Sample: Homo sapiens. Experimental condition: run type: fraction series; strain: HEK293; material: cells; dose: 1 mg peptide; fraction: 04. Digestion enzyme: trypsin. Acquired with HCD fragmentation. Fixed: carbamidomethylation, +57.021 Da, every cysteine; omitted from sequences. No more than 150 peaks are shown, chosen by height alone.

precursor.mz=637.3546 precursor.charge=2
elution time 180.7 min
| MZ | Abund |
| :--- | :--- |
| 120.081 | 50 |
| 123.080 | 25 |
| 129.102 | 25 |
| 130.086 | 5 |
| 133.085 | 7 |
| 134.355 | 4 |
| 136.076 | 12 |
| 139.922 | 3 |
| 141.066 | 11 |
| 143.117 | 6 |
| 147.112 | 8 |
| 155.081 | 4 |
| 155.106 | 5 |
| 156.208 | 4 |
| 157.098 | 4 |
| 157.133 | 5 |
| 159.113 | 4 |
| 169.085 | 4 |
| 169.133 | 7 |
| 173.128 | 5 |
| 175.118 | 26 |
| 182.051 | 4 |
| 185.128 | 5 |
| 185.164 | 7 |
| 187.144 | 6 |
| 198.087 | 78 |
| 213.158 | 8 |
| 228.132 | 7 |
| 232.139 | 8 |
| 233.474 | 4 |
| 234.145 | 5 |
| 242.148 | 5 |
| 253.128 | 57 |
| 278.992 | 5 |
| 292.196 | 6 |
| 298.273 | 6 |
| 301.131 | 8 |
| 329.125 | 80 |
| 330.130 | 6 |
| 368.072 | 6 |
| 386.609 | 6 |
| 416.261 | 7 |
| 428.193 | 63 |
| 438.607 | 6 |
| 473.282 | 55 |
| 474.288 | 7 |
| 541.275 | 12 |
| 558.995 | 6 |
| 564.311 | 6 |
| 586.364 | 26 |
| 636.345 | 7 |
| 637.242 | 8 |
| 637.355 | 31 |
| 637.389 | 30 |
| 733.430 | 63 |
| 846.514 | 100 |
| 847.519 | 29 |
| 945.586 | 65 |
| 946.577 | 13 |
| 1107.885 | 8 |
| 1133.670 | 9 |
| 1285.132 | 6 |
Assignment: [+43.0058]-PGMVLFLGAIGR [confident]
Molecular formula: C58H96N16O14S; Monoisotopic mass: 1272.7013 Da; Error: -5.2 ppm; Source protein: Nitric oxide-associated protein 1 (NOA1, Q8NC60); Position in protein: 533-544; Taxon: Homo sapiens; Precursor neutral mass: 1272.695 Da
Assignments:
y1 175.12
y2 232.14
y4 416.26
y5 473.28
y6 586.36
y7 733.43
y8 846.51
y9 945.59
b1 141.07
b2 198.09
b3 329.13
b4 428.19
b5 541.28
a3 301.13
p²⁺ 637.36
int. AI-CO 157.13
int. AI 185.13
int. VL-CO 185.16
int. VL 213.16
int. LGA 242.15
immonium F 120.08
b3 iso1 330.13
y5 iso1 474.29
y8 iso1 847.52